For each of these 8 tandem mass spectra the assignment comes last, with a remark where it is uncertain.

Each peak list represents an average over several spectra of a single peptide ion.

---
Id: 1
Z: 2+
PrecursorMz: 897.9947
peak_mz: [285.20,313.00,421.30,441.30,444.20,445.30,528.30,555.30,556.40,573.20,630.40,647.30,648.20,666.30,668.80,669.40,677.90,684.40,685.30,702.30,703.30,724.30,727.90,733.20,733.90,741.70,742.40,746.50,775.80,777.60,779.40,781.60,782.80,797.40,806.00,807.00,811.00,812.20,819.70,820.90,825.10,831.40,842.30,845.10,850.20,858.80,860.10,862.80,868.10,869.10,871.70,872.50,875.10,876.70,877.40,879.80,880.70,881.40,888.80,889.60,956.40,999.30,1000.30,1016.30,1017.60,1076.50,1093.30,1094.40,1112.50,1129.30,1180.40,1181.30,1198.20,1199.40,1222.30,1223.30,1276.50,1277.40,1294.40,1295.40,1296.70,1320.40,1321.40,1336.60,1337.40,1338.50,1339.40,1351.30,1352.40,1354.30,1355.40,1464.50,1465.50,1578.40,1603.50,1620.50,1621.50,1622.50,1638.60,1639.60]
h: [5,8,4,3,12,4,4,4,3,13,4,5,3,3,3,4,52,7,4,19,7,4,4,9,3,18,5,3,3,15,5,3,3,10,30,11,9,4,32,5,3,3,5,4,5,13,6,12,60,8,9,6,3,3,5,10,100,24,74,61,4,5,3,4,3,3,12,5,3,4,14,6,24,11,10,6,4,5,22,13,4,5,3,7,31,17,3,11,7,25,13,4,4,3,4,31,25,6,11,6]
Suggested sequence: ALGAKPQINAEEEIRR - 0.99
Assigned peaks: {"b4": 313.00, "y3": 444.20, "y3+i": 445.30, "y4": 573.20, "b7": 666.30, "y11^2": 677.90, "y5": 702.30, "y5+i": 703.30, "y12^2": 741.70, "y13^2": 777.60, "b8": 779.40, "y14^2": 806.00, "b15^2": 811.00, "precursor-H2O^2": 888.80, "y8-NH3": 999.30, "y8-NH3+i": 1000.30, "y8": 1016.30, "b11": 1093.30, "b11+i": 1094.40, "y9": 1129.30, "b12": 1222.30, "b12+i": 1223.30, "y11-NH3": 1337.40, "y11-NH3+i": 1338.50, "b13": 1351.30, "b13+i": 1352.40, "y11": 1354.30, "y11+i": 1355.40, "b15-NH3": 1603.50, "b15": 1620.50, "b15+i": 1621.50}

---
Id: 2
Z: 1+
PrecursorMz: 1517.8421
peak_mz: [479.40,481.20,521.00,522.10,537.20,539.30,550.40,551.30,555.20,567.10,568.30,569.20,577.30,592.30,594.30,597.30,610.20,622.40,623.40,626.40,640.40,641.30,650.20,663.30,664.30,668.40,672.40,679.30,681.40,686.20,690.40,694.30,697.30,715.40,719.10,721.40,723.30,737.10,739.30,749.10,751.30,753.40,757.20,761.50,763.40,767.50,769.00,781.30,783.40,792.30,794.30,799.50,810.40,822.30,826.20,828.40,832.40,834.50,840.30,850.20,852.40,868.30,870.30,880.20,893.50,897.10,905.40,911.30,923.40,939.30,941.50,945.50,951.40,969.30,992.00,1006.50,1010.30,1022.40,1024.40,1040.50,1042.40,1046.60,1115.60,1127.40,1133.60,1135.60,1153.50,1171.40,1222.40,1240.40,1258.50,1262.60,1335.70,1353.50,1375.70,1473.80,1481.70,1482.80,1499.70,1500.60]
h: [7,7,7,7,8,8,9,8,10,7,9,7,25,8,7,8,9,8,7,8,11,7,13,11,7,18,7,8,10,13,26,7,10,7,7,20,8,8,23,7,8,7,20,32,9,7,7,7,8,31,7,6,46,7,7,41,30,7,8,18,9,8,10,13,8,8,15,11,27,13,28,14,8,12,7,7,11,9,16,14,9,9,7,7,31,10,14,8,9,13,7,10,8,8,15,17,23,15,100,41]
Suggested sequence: AALESTLAAITESLK - 0.99
Assigned peaks: {"y5": 577.30, "b7-H2O": 668.40, "y6": 690.40, "b8-H2O": 739.30, "y7": 761.50, "b9-H2O": 810.40, "b9": 828.40, "y8": 832.40, "b10-H2O": 923.40, "b10": 941.50, "y9": 945.50, "y10": 1046.60, "y11": 1133.60, "b12-H2O": 1153.50, "y12": 1262.60, "y13": 1375.70, "precursor-H2O": 1499.70}

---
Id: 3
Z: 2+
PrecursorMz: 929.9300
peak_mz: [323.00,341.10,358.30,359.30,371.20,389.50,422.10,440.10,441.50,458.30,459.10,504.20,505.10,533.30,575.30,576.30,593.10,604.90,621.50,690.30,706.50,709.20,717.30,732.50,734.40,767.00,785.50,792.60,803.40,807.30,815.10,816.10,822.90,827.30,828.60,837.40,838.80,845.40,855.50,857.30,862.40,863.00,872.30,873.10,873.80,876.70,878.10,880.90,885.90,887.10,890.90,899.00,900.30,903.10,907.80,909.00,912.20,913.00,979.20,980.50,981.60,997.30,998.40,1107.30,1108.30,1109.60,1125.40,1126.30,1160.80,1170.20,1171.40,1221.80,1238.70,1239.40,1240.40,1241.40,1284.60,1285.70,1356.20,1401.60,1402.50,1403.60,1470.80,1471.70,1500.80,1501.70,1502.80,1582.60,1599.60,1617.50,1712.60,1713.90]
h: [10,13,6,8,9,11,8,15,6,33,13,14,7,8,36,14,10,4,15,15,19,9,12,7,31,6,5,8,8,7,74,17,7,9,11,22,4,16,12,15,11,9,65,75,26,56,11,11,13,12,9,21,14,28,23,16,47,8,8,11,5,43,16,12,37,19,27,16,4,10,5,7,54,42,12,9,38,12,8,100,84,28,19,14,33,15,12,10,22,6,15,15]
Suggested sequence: DDKVYLQC[Carbamidomethyl]FDADELK - 0.99
Assigned peaks: {"b3-H2O": 341.10, "b3": 359.30, "y3-H2O": 371.20, "y3": 389.50, "b4-H2O": 440.10, "b4": 458.30, "b4+i": 459.10, "y4": 504.20, "y5": 575.30, "y5+i": 576.30, "b5": 621.50, "y6": 690.30, "a6": 706.50, "b6-NH3": 717.30, "b6": 734.40, "y13^2": 815.10, "y7": 837.40, "b7-NH3": 845.40, "b7": 862.40, "y14^2": 872.30, "y8-NH3": 980.50, "y8-NH3+i": 981.60, "y8": 997.30, "y8+i": 998.40, "y9": 1125.40, "y9+i": 1126.30, "y10": 1238.70, "b10": 1284.60, "b10+i": 1285.70, "y11": 1401.60, "y11+i": 1402.50, "b12": 1470.80, "b12+i": 1471.70, "y12": 1500.80, "y12+i": 1501.70, "b13-NH3": 1582.60, "b13": 1599.60, "b14": 1712.60}

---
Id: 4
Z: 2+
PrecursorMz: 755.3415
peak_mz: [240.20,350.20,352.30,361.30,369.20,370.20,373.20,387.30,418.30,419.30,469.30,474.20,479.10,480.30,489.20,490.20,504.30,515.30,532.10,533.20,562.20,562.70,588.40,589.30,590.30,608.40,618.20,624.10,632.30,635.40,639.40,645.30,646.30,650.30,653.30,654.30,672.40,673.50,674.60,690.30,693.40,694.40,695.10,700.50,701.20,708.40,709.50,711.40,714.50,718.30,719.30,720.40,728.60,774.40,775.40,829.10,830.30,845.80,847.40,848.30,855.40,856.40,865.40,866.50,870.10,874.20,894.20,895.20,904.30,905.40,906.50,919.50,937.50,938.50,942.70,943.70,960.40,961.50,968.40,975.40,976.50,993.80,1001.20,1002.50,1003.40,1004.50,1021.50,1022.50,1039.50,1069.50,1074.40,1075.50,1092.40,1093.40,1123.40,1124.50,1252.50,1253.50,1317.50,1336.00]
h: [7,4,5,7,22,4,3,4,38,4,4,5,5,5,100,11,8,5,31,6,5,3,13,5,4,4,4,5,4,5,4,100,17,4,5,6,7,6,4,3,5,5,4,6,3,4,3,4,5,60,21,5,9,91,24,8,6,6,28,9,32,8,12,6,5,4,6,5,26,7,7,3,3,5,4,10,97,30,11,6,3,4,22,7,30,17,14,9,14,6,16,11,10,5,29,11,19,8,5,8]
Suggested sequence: EQEYWEGVAGWR - 0.99
Assigned peaks: {"b2-H2O": 240.20, "y2": 361.30, "b3-H2O": 369.20, "b3": 387.30, "y3": 418.30, "y3+i": 419.30, "y4": 489.20, "y4+i": 490.20, "b4-H2O": 532.10, "y5": 588.40, "y5+i": 589.30, "y6": 645.30, "y6+i": 646.30, "a5": 708.40, "b5-H2O": 718.30, "y7": 774.40, "y7+i": 775.40, "b6-H2O": 847.40, "b6": 865.40, "b6+i": 866.50, "b7-H2O": 904.30, "y8": 960.40, "y8+i": 961.50, "b8-H2O": 1003.40, "b8-H2O+i": 1004.50, "b8": 1021.50, "b8+i": 1022.50, "b9-H2O": 1074.40, "b9": 1092.40, "b9+i": 1093.40, "y9": 1123.40, "y9+i": 1124.50, "y10": 1252.50, "y10+i": 1253.50, "b11-H2O": 1317.50}

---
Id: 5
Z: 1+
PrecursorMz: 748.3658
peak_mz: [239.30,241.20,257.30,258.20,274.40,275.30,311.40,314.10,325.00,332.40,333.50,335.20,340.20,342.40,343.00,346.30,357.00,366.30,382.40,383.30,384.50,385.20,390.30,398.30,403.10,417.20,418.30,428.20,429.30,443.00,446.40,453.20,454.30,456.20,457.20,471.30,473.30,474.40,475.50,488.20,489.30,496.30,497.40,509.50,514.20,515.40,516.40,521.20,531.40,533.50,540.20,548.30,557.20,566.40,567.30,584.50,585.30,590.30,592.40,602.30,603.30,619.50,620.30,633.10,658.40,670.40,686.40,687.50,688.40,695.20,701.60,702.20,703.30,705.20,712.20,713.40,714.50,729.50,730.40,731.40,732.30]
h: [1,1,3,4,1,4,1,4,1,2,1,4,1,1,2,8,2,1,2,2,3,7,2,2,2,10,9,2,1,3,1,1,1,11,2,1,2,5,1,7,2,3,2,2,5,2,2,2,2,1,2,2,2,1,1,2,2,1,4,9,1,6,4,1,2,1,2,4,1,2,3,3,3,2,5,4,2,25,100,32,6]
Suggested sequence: EMAAAQK - 0.99
Assigned peaks: {"y3": 346.30, "y4": 417.20, "b5-H2O": 456.20, "b5-H2O+i": 457.20, "b6": 602.30, "b6+i": 603.30, "precursor-H2O": 730.40}

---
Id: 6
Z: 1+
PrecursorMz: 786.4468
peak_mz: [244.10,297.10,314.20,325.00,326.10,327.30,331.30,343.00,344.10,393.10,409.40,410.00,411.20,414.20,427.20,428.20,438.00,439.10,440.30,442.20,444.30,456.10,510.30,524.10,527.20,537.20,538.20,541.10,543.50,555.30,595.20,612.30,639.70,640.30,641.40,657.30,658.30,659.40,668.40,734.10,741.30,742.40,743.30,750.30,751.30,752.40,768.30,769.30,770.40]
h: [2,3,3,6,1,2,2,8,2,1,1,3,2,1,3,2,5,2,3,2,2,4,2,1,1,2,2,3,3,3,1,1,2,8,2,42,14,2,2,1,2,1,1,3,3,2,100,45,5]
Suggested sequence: ENVIVGR - 0.99
Assigned peaks: {"b3": 343.00, "y6-NH3": 640.30, "y6-NH3+i": 641.40, "y6": 657.30, "y6+i": 658.30, "precursor-H2O": 768.30}

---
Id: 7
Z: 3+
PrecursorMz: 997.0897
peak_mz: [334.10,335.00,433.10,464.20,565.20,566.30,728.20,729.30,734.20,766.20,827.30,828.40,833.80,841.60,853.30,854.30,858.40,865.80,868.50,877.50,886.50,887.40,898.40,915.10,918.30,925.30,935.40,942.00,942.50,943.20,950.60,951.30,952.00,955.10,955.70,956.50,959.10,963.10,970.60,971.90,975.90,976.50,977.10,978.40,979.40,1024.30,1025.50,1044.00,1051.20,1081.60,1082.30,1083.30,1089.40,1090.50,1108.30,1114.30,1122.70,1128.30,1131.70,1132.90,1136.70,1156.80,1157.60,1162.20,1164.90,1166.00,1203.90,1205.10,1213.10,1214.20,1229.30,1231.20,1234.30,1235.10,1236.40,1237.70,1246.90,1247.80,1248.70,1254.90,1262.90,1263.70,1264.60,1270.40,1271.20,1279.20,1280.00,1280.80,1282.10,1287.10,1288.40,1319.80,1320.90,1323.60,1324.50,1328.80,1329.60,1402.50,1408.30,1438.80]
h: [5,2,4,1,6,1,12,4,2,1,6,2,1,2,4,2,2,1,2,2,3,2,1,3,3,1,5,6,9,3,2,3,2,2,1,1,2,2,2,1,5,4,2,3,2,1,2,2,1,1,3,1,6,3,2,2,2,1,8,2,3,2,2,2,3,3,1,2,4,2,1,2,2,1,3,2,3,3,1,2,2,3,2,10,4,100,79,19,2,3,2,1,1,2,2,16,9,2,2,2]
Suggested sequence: DAM[Oxidation]VPM[Oxidation]GGLLC[Carbamidomethyl]MKDDSFFDVYTEC[Carbamidomethyl]R - 0.60; DAM[Oxidation]VPMGGLLC[Carbamidomethyl]M[Oxidation]KDDSFFDVYTEC[Carbamidomethyl]R - 0.40
The peaks do not settle the modification site.
Assigned peaks for the first candidate: {"b3": 334.10, "b4": 433.10, "y4": 565.20, "y4+i": 566.30, "y5": 728.20, "y5+i": 729.30, "y6": 827.30, "y6+i": 828.40, "b16^2": 877.50, "b17-NH3^2 or y7": 942.50, "y8": 1089.40, "y8+i": 1090.50, "b20^2": 1131.70, "b21^2": 1213.10, "y9": 1236.40, "b22^2": 1263.70, "y21-NH3^2 or y21-H2O^2": 1270.40, "y21^2": 1279.20, "y10": 1323.60, "y10+i": 1324.50, "y22^2": 1328.80}

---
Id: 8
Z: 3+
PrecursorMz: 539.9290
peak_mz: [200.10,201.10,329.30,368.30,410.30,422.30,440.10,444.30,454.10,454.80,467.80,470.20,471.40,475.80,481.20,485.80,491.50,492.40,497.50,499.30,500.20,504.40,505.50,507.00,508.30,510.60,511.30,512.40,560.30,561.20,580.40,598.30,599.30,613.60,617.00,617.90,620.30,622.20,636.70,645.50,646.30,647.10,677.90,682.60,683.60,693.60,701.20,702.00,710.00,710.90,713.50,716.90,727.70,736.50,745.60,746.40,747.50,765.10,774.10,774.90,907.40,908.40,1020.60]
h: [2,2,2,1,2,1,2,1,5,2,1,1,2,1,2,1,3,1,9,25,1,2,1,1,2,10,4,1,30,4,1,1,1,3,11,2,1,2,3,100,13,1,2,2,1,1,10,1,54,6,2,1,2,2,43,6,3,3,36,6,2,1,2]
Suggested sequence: AGAEGIVLC[Carbamidomethyl]TNTM[Oxidation]HK - 0.99
Assigned peaks: {"b4": 329.30, "y13^3": 497.50, "b6": 499.30, "b6+i": 500.20, "y8^2 or y14-H2O^3": 510.60, "y9^2": 560.30, "y10^2": 617.00, "y11^2": 645.50, "y12-H2O^2": 701.20, "y12^2": 710.00, "y13^2": 745.60, "y14-H2O^2": 765.10, "y14^2": 774.10}

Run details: The sample originates from Escherichia coli. MS2 fragmentation method: CID. MS2 resolution: low (0.5 m/z tolerance).